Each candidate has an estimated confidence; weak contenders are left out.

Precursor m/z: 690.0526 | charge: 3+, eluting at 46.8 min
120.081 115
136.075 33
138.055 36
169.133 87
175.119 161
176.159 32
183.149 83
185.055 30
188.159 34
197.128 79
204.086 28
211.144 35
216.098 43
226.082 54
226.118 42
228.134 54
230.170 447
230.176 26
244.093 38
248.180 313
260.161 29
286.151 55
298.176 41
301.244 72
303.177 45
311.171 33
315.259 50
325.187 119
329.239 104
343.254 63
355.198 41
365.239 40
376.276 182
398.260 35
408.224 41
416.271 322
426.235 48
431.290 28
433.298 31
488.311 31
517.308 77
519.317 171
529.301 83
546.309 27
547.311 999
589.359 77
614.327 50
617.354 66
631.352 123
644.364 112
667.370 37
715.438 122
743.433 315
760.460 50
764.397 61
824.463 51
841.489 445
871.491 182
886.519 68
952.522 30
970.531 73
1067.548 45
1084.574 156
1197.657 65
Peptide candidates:
#1 (+229.16)-VSMPVQLNEPLNTLQR (99%)
Calculated mass: 2067.1349 Da; Mass error: +0.5 ppm; Bond coverage: 13 of 15; From protein: Oxysterol-binding protein (Osbpl7, A0ABK0L2K0); Protein positions: 489-504; Stretches of unproven order: P10-L11, T13-L14
Explained peaks: 169.133 is internal-PV-CO, 175.119 is y1, 183.149 is internal-PL-CO, 197.128 is internal-PV, 211.144 is internal-PL, 216.098 is internal-NT, 226.082 is internal-NE-H2O, 228.134 is internal-VQ, 230.170 is intact tag, 244.093 is internal-NE, 286.151 is y2-NH3, 301.244 is a1, 303.177 is y2, 325.187 is internal-PVQ, 329.239 is b1, 398.260 is b2-H2O, 416.271 is b2, 426.235 is internal-PLNT, 517.308 is y4, 519.317 is a3, 529.301 is b3-H2O, 547.311 is b3, 614.327 is y5-NH3, 631.352 is y5, 644.364 is b4, 715.438 is a5, 743.433 is b5, 824.463 is y7-NH3, 841.489 is y7, 871.491 is b6, 952.522 is y8-H2O, 970.531 is y8, 1067.548 is y9-NH3, 1084.574 is y9, 1197.657 is y10

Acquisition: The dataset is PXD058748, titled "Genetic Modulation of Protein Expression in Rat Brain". The sample material stems from Rattus norvegicus. The sample: material: whole brain. enzyme=trypsin. Fragmentation by HCD; spectra measured on Orbitrap Fusion.